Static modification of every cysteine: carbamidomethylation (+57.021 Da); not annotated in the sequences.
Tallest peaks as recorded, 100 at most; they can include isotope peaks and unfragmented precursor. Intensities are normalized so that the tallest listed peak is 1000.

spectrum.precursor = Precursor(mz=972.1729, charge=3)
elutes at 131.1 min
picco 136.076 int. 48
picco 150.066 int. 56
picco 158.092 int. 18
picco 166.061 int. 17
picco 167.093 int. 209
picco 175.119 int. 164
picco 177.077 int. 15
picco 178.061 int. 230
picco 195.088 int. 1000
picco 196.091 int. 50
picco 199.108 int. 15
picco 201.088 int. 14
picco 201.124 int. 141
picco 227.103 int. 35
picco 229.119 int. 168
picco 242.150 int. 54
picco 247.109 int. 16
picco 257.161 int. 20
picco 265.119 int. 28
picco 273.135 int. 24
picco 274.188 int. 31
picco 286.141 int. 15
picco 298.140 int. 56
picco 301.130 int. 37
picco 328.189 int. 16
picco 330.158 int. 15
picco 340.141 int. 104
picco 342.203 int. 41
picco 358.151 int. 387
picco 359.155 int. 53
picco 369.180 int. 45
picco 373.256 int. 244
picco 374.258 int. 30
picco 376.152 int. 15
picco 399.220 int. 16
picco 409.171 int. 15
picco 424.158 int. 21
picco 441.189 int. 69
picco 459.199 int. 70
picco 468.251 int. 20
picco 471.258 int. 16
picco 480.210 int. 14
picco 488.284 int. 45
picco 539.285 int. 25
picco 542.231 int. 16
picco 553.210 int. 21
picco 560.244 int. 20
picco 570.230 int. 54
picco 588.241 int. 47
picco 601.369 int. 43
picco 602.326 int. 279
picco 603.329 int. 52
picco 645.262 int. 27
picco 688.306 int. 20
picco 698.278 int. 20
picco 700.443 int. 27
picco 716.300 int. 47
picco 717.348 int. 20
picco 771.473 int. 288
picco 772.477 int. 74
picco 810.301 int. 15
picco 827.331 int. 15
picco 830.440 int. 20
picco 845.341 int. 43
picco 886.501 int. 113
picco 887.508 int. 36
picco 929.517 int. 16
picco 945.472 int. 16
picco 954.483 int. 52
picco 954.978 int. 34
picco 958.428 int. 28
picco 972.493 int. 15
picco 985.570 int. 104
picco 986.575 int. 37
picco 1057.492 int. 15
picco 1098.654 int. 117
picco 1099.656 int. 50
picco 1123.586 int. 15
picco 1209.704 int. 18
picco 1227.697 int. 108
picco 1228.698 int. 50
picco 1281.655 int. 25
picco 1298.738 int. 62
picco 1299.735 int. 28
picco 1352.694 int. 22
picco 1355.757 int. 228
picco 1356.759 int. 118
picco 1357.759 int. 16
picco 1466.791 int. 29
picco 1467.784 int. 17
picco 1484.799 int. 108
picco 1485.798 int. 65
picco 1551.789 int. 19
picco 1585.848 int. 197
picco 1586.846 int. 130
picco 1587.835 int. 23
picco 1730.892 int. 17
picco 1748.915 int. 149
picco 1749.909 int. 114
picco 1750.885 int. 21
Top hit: DLLQPEAAVALLEAQAGTGHVIDPATSAR [90%]
Mods: none
Chemical formula: C126H208N36O43
Bond coverage: 10 of 28
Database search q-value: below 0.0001
Order not fixed by the main ion series: D1-L2, Q4-E13, A14-Q15, G17-T18, G19-V21, P24-A28
Marked peaks:
602.326 y6
229.119 b2
175.119 y1
201.124 a2
603.329 y6 13C
342.203 b3
1281.655 y13
1352.694 y14
717.348 y7
830.440 y8
1551.789 y16
158.092 y1-NH3
1123.586 y11
Likely co-fragmented peptide: GHYTEGAELVDAVLDVVR, charge 2, m/z 972.00; its peaks: b2 195.088, y2 274.188, b3 358.151, y3 373.256, b4 459.199, y4 488.284, b5 588.241, y5 601.369, b6 645.262, b7 716.300, y7 771.473, b8 845.341, y8 886.501, b9 958.428, y9 985.570, b10 1057.492, y10 1098.654, y11 1227.697, y12 1298.738, y13 1355.757, y14 1484.799, y15 1585.848, y16 1748.915

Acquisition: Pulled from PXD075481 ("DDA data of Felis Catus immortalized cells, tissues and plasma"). Sample from Felis catus. Experimental condition: material: brain tissue; health: healthy. The protein sample was treated with trypsin for digestion. Spectra were acquired by HCD fragmentation; the instrument was Q Exactive HF.